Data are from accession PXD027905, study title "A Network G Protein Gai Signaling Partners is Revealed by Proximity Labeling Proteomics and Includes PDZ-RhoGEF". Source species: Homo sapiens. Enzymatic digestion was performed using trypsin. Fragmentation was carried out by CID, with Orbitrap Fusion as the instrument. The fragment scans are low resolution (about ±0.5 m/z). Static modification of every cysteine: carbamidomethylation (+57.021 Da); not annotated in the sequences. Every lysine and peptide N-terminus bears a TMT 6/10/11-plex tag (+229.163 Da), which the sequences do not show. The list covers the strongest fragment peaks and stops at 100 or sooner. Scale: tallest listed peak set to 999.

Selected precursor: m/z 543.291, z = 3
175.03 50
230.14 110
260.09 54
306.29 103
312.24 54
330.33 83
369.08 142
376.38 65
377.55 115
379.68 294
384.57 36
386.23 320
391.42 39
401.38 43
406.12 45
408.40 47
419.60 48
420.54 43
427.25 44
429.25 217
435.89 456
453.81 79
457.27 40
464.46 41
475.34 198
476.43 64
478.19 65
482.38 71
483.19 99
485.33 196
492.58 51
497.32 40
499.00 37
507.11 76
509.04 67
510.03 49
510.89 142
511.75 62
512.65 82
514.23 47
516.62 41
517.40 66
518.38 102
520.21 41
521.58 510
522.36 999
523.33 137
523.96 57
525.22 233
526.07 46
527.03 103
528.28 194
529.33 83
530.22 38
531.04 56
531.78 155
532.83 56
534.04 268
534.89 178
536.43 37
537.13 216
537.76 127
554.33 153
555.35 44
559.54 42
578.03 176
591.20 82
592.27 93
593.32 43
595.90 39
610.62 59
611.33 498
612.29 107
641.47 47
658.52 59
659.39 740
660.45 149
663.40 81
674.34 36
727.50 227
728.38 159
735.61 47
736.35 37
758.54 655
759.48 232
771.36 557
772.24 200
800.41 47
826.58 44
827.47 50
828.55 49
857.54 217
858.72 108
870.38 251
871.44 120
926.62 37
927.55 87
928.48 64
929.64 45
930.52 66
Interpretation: ASSALVVCGGQGHR
Estimated probability: 0.99
Modifications: only the fixed ones; Molecular formula: C64[13C]4H115N22[15N]O21S; Monoisotopic mass: 1626.8463 Da; Matched intensity: 48%; Bond coverage: 10 of 13; Precursor neutral mass: 1626.851 Da
Assigned peaks:
y(2) 312.24
y(3) 369.08
y(4) 497.32
y(5) 554.33
y(6) 611.33
y(6)++ 306.29
y(7) 771.36
y(7)++ 386.23
y(8) 870.38
y(8)++ 435.89
y(9)++ 485.33
b(3) 475.34
b(5) 659.39
b(6) 758.54
b(7) 857.54
b(7)++ 429.25
b(13)++ 727.50
b(3)-H2O 457.27
b(4)-H2O 528.28
a(4) 518.38
b(3) M+1 476.43
b(4)-H2O M+1 529.33
y(5) M+1 555.35
y(6) M+1 612.29
b(5) M+1 660.45
b(6) M+1 759.48
y(7) M+1 772.24
b(7) M+1 858.72
y(8) M+1 871.44